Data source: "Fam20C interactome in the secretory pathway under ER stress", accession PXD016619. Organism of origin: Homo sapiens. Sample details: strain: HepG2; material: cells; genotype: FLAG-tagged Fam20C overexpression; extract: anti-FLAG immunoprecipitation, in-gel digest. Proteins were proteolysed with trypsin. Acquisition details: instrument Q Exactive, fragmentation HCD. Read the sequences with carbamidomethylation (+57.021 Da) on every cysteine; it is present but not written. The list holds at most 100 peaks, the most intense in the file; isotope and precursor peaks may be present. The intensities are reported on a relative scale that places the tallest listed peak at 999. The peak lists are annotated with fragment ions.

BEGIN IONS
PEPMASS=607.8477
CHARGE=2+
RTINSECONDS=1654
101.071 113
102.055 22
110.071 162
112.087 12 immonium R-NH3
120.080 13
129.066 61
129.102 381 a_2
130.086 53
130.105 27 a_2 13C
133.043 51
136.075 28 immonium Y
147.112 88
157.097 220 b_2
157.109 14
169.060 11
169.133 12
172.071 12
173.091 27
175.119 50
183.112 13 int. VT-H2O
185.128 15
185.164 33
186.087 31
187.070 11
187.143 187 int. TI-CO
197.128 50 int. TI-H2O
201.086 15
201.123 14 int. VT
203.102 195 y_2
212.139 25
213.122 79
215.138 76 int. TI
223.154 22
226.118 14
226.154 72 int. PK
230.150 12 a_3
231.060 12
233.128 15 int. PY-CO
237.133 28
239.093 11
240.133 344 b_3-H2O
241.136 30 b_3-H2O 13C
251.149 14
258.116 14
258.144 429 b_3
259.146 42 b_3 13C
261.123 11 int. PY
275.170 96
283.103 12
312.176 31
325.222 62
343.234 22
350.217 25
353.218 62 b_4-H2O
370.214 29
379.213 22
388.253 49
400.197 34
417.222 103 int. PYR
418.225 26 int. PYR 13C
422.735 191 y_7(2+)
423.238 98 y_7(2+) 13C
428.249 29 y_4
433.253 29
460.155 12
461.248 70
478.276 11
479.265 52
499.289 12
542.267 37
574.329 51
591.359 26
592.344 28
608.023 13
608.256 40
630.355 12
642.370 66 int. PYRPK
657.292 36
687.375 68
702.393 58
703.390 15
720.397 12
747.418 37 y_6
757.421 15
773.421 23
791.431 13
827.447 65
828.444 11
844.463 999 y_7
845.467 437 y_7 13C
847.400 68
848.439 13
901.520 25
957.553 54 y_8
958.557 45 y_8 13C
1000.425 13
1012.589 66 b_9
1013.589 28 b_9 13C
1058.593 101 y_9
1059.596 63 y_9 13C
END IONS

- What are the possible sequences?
  1. GVTIPYRPKPS [confident]